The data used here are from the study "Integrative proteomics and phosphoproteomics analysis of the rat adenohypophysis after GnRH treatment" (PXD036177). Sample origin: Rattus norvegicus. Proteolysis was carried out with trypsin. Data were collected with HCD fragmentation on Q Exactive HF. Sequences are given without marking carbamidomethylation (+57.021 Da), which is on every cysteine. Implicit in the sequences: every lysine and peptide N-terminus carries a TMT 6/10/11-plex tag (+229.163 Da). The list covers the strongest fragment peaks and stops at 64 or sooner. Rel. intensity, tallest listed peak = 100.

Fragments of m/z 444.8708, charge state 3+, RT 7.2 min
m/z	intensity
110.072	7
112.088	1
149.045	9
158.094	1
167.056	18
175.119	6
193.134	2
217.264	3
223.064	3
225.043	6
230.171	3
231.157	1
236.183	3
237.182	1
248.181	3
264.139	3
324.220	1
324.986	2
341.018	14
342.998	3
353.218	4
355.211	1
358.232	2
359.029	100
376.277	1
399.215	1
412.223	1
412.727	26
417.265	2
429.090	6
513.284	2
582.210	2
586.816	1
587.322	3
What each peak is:
y1: 175.12
y4: 582.21
b3: 513.28
y1-NH3: 158.09
imm(H): 110.07
imm(R-NH3): 112.09
cleaved tag: 230.17
Top candidate: APDTHCCSR
Certainty: very likely
Modifications: only the fixed ones
Theoretical neutral mass: 1331.5913 Da
Cleavages seen: 3 of 8
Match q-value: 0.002
Observed mass: 1331.591 Da
Residues whose order the peaks leave open: A1-D3, T4-H5, C6-S8